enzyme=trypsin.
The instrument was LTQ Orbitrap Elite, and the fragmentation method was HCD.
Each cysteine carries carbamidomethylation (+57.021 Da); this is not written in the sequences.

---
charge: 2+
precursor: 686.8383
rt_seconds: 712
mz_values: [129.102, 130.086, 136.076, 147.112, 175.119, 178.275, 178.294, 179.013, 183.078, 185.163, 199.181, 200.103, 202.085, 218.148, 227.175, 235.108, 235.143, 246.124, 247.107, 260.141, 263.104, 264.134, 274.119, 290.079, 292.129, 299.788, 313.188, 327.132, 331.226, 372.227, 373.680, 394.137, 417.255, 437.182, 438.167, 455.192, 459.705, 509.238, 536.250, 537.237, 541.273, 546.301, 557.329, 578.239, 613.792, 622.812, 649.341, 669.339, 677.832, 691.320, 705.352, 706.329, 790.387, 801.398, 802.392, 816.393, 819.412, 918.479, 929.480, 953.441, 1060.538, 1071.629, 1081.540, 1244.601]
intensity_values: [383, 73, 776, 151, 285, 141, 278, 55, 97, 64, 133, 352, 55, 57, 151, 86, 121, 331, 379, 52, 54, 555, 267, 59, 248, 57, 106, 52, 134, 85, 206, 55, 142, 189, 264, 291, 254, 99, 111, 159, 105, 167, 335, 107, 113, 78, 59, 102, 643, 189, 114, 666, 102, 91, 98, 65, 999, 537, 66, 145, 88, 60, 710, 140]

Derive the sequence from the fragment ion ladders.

Since the precursor at m/z 686.8383 has charge 2+, its neutral mass is 1371.662 Da.

y series, C-terminal residue first, counted from water plus a proton (19.018):
y1 147.112: +128.094 = K
y3 417.255: +270.143 = a mass that would fit N + R
y4 546.301: +129.046 = E
y5 706.329: +160.028 = C(+57.02)
y6 819.412: +113.083 = L/I
y7 918.479: +99.067 = V
y8 1081.540: +163.061 = Y
y9 1244.601: +163.061 = Y
Last y -> MH+ (whole peptide): 128.07 = Q

b ions read from the N-terminal end; the starting point is a proton (1.007):
b2 292.129: +291.122 = a mass that would fit Q + Y
b3 455.192: +163.063 = Y

Together the steps give QYYVLCE[270.143]K, with each open stretch written as its mass. I and L are not distinguished.

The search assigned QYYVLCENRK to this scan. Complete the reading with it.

Gap 270.143 -> NR (270.144)
The whole peptide comes to 1371.661 Da, against 1371.662 measured.

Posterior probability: 0.99
Interpreted peaks: 129.102 -> y1-H2O, 130.086 -> y1-NH3, 136.076 -> immonium Y, 147.112 -> y1, 264.134 -> a2, 274.119 -> b2-H2O, 290.079 -> internal-CE, 292.129 -> b2, 327.132 -> internal-YY, 417.255 -> y3, 437.182 -> b3-H2O, 438.167 -> b3-NH3, 455.192 -> b3, 536.250 -> b4-H2O, 537.237 -> b4-NH3, 541.273 -> y8++, 546.301 -> y4, 613.792 -> b9++, 622.812 -> y9++, 649.341 -> b5-H2O, 677.832 -> precursor-H2O++, 706.329 -> y5, 801.398 -> y6-H2O, 802.392 -> y6-NH3, 819.412 -> y6, 918.479 -> y7, 1081.540 -> y8, 1244.601 -> y9